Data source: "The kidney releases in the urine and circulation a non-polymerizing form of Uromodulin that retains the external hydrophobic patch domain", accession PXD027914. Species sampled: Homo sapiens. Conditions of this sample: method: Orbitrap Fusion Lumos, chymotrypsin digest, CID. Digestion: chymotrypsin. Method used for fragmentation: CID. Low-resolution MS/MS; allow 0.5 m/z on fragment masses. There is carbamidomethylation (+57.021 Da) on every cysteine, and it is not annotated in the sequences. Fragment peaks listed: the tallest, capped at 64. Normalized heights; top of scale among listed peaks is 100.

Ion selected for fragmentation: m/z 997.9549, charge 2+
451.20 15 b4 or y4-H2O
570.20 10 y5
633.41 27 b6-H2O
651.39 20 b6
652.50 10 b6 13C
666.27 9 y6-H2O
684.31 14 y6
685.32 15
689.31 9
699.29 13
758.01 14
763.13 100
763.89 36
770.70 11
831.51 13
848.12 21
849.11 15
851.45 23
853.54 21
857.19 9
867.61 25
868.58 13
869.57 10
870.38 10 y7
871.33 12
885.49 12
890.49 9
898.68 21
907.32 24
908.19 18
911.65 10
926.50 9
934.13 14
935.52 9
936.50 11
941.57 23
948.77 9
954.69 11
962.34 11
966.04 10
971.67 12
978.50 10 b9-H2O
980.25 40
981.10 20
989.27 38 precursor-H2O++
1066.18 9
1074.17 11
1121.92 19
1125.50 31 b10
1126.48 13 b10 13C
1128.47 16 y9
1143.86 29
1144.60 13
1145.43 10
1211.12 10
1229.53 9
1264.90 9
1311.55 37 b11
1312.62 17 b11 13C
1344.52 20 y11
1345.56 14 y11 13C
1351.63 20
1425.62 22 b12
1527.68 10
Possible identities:
- HSILTVSEEEWNTGETY - confident, 99%
Mods: none; Precursor mass error: +2.4 ppm; Explained intensity: 30%; Cleavages seen: 5 of 16; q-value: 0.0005; Protein match: Immunoglobulin heavy constant mu (IGHM, P01871); Residues: 395-411